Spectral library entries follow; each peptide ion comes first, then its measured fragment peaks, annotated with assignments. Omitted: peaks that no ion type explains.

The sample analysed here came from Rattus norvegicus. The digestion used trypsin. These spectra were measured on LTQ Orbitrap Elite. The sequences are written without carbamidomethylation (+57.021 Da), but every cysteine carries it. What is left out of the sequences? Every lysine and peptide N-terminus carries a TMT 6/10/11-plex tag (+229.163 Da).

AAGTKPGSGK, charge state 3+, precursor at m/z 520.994
[
230.170 <100> intact tag
273.212 <11> a1
301.207 <21> b1
372.244 <13> b2
376.275 <8> y1
429.265 <9> b3
433.297 <8> y2
444.290 <46> b5(2+)
507.329 <5> y6-H2O(2+)
514.988 <9> p-H2O(3+)
516.336 <9> y6(2+)
530.315 <9> b4
564.841 <5> b8(2+)
566.859 <4> y7(2+)
577.352 <11> y4
593.356 <5> b9(2+)
595.368 <15> y8(2+)
630.888 <25> y9(2+)
674.404 <73> y5
]
Match confidence: high

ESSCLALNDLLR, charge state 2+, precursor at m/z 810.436
[
112.087 <4> imm. R-NH3
158.092 <6> y1-NH3
175.119 <81> y1
230.170 <100> intact tag
271.176 <10> y2-NH3
288.203 <4> y2
331.218 <9> a1
343.161 <9> internal LND
359.212 <22> b1
401.287 <48> y3
418.250 <8> a2
446.247 <9> b2
533.283 <5> b3
630.362 <8> y5
693.308 <21> b4
801.429 <8> p-H2O(2+)
801.925 <16> p-NH3(2+)
806.393 <21> b5
877.431 <20> b6
990.529 <6> b7
1174.639 <11> y10
1219.580 <20> b9
1261.678 <12> y11
]
Match confidence: high

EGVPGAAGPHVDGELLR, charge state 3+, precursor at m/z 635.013
[
110.071 <44> imm. H
155.081 <13> internal PG
158.092 <13> y1-NH3
175.119 <77> y1
207.124 <23> internal PH-CO
226.118 <22> internal PGA
230.170 <93> intact tag
235.119 <29> internal PH
331.219 <15> a1
359.213 <27> b1
401.290 <13> y3
416.235 <26> b2
469.757 <32> y8(2+)
487.308 <36> a3
515.303 <100> b3
518.285 <12> y9(2+)
551.797 <22> b10(2+)
587.352 <53> y5
669.377 <42> b5
694.872 <16> y14(2+)
702.379 <56> y6
712.417 <20> a6
740.414 <40> b6
751.874 <19> b14(2+)
801.447 <71> y7
811.447 <23> b7
868.472 <67> b8
938.503 <28> y8
1035.557 <16> y9
]
Match confidence: high

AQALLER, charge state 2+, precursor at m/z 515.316
[
102.055 <8> imm. E
112.087 <7> imm. R-NH3
158.092 <14> y1-NH3
175.119 <88> y1
230.170 <100> intact tag
273.212 <10> a1
287.135 <10> y2-NH3
301.207 <16> b1
400.220 <8> y3-NH3
417.245 <4> y3
429.266 <20> b2
472.309 <7> a3
500.303 <51> b3
585.392 <8> a4
601.368 <8> y5
613.387 <62> b4
726.472 <21> b5
729.426 <12> y6
855.522 <9> b6
]
Match confidence: high